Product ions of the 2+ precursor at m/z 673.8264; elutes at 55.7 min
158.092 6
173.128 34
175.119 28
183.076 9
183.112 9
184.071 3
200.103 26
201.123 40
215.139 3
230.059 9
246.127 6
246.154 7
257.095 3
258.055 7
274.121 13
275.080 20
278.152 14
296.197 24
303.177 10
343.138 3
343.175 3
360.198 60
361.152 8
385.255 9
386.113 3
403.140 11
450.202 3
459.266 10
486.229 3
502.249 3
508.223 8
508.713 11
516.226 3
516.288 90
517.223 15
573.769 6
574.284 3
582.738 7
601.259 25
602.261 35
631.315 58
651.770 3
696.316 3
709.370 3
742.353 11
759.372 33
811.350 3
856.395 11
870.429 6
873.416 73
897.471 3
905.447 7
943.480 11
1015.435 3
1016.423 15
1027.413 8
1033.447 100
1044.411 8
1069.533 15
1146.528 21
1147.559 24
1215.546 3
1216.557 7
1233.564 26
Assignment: ISIC[+57.0215]NQDGVGGAR
Reliability: almost certain, 99%
Molecular formula: C53H91N19O20S
Mass error: -1.9 ppm
Share of listed intensity explained: 74%
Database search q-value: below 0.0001
Residues whose order the peaks leave open: none
Ions assigned:
y1-NH3	158.092
a2	173.128
y1	175.119
b2-H2O	183.112
b2	201.123
int(IC[+57.0215]-CO)	246.127
y2	246.154
int(IC[+57.0215])	274.121
int(C[+57.0215]N)	275.080
b3-H2O	296.197
y3	303.177
y4-NH3	343.175
y4	360.198
int(SIC[+57.0215])	361.152
int(C[+57.0215]NQ)	403.140
y5	459.266
y10-H2O++	508.223
y10-NH3++	508.713
int(IC[+57.0215]NQ)	516.226
y6	516.288
y10++	517.223
y11++	573.769
y7	631.315
y8-NH3	742.353
y8	759.372
y9-NH3	856.395
y9	873.416
y10-H2O	1015.435
y10-NH3	1016.423
y10	1033.447
y11	1146.528
y12-H2O	1215.546
y12	1233.564

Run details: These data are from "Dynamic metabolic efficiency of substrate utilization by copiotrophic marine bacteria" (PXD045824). Organisms in this study: Alteromonas macleodii and Ruegeria pomeroyi DSS-3. The sample: strain: DSS-3; material: cells; medium: acetate. Proteolysis was carried out with trypsin. Instrument = Orbitrap Fusion.